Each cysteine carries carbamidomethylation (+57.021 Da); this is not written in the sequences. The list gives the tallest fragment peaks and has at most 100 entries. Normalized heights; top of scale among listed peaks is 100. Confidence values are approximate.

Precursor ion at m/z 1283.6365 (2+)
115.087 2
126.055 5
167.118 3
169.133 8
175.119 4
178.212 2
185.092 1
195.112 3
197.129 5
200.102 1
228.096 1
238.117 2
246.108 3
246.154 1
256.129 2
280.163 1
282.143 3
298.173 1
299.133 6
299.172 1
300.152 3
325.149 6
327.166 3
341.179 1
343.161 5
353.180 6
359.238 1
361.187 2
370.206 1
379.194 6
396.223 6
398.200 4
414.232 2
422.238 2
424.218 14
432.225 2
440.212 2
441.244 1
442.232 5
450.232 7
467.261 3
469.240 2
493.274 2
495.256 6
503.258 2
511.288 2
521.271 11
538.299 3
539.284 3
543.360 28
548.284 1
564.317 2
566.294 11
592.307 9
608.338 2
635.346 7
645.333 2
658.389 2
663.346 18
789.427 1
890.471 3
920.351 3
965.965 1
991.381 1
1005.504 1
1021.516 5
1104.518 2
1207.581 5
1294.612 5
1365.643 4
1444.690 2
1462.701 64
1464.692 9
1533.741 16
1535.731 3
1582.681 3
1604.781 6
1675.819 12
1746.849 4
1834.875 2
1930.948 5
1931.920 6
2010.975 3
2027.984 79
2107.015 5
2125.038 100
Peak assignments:
175.119 y1 +R
246.154 y2 +A
359.238 y3 +L
543.360 y5 +AL
658.389 y6 +D
789.427 y7 +M
890.471 y8 +T
1021.516 y9 +M
1207.581 y11 +GE
1294.612 y12 +S
1365.643 y13 +A
1462.701 y14 +P
1533.741 y15 +A
1604.781 y16 +A
1675.819 y17 +A
1746.849 y18 +A
1930.948 y20 +PS
965.965 y20++
2027.984 y21 +P
2125.038 y22 +P
246.108 b3 +SGT
343.161 b4 +P
442.232 b5 +V
539.284 b6 +P
1444.690 y14-H2O
2010.975 y21-NH3
1005.504 y21-H2O++
2107.015 y22-H2O
228.096 b3-H2O
325.149 b4-H2O
424.218 b5-H2O
521.271 b6-H2O
414.232 a5
511.288 a6
167.118 internal PP-CO
169.133 internal PV-CO
185.092 internal PS
195.112 internal PP
197.129 internal PV
238.117 internal GTP-H2O
256.129 internal GTP
280.163 internal TPV-H2O
282.143 internal PPS
298.173 internal TPV
327.166 internal PSAA
353.180 internal PPSA
379.194 internal PPPS
398.200 internal PSAAA
450.232 internal PPPSA
469.240 internal PSAAAA
495.256 internal PPSAAA
Proposed peptide: SGTPVPPPSAAAAPASGEMTMDALLAR
Posterior probability: 99%
PTMs: none
Intensity explained: 79%
Neutral mass: 2565.258 Da

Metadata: Recorded for this sample: material: cells. The protein sample was treated with trypsin for digestion. Instrument of acquisition: Orbitrap Fusion Lumos.